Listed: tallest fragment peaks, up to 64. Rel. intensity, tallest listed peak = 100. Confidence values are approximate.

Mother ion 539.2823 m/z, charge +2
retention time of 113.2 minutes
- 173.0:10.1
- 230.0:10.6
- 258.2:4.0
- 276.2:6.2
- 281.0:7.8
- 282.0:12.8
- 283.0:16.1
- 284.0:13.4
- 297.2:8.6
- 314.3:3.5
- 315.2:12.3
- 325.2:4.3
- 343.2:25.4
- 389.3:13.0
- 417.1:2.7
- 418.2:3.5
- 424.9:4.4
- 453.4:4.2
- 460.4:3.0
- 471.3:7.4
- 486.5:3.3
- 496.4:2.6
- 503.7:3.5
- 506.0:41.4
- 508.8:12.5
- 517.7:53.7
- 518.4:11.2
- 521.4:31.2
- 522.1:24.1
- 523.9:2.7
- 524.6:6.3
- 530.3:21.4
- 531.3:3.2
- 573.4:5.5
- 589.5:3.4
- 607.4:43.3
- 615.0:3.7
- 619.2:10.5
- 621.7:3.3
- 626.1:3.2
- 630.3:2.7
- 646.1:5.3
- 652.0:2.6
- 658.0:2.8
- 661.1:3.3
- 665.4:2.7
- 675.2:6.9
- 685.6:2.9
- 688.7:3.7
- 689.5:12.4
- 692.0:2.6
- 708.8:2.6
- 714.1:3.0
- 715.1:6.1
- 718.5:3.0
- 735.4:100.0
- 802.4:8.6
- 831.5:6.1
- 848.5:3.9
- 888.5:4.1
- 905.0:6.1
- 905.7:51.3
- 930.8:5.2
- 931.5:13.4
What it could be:
- [Carbamyl]-EGIQAFLEK: 90%
Calculated monoisotopic mass: 1076.5502 Da
Explained intensity: 50%
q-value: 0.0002
Source protein: Probable enoyl-CoA hydratase (fadB, P94549)
Organism: Bacillus subtilis
Observed mass: 1076.550 Da
Fragment ions: {"735.4": "y6", "905.7": "y8", "607.4": "y5", "343.2": "b3", "530.3": "precursor-H2O²⁺", "931.5": "b8", "389.3": "y3", "315.2": "a3", "518.4": "y4-H2O", "230.0": "b2", "173.0": "b1", "802.4": "b7", "471.3": "b4", "276.2": "y2", "831.5": "y7-NH3", "424.9": "y7²⁺", "325.2": "b3-H2O", "888.5": "y8-NH3", "258.2": "y2-H2O", "848.5": "y7"}

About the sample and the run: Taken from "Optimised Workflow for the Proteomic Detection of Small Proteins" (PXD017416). The sample is from Bacillus subtilis subsp. subtilis str. 168. Recorded for this sample: strain: 168 trp+; material: cells; extract: Lys-C digest; method: LTQ Orbitrap Elite, CID. Acquired with CID fragmentation. Fragments were measured at unit resolution, so match them within 0.5 m/z.